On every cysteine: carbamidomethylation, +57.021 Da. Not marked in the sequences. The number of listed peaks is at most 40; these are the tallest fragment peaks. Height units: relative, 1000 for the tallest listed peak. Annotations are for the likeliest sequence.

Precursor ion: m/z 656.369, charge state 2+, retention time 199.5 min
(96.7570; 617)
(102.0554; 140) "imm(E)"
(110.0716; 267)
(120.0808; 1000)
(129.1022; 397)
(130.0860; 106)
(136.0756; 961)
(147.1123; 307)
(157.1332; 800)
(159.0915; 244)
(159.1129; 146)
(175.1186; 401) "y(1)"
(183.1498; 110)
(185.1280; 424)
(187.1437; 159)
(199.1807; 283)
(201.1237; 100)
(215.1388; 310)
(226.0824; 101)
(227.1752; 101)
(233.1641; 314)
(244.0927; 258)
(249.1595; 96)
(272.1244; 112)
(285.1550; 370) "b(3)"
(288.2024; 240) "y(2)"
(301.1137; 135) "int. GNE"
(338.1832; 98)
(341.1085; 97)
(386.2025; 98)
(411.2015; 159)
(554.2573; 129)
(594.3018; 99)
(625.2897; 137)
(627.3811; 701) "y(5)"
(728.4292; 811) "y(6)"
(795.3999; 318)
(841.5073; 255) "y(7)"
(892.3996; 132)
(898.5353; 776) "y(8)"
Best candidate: LGNEGITPLEIR
Estimated probability: 0.99
Mods: none | Share of listed intensity explained: 31% | Bonds covered: 7 of 11 | From protein: Methanethiol oxidase (TRIADDRAFT_19817, B3RMA7)

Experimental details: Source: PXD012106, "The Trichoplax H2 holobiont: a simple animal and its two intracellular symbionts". The sample derives from Trichoplax sp. H2. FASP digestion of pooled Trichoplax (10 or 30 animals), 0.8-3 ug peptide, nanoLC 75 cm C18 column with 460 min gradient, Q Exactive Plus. Experimental condition: material: whole animals. Protein cleavage by trypsin. Fragmentation type: HCD.